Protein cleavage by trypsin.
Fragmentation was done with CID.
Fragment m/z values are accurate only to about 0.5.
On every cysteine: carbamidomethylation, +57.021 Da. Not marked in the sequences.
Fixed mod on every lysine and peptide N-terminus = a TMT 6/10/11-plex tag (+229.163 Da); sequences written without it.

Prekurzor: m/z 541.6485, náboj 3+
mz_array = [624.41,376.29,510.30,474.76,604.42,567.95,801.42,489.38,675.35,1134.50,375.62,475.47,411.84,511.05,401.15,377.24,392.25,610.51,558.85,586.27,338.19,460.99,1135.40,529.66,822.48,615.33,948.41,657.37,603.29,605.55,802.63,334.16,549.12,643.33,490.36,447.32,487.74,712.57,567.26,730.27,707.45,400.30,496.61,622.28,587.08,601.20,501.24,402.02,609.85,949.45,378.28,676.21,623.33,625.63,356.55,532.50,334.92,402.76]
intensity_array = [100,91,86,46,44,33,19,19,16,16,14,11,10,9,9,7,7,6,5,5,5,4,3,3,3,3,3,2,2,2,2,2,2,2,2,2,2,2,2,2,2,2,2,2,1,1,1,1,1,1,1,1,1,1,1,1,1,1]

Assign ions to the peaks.
y4²⁺ = 338.19, y1 = 376.29, y1 isotope = 377.24, b6-H2O²⁺ = 392.25, b6²⁺ = 401.15, y5²⁺ = 411.84, b7²⁺ = 474.76, y2 = 489.38, y2 isotope = 490.36, b8²⁺ = 510.30, b9-H2O²⁺ = 558.85, b9²⁺ = 567.95, y9-H2O²⁺ = 603.29, y3 = 604.42, y3 isotope = 605.55, b10²⁺ = 624.41, b4 = 643.33, y4-H2O = 657.37, y4 = 675.35, y4 isotope = 676.21, b6 = 801.42, y5 = 822.48, b7 = 948.41, b7 isotope = 949.45, b9 = 1134.50, b9 isotope = 1135.40

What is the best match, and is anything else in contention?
{"GLWGSAFADIK": 0.99}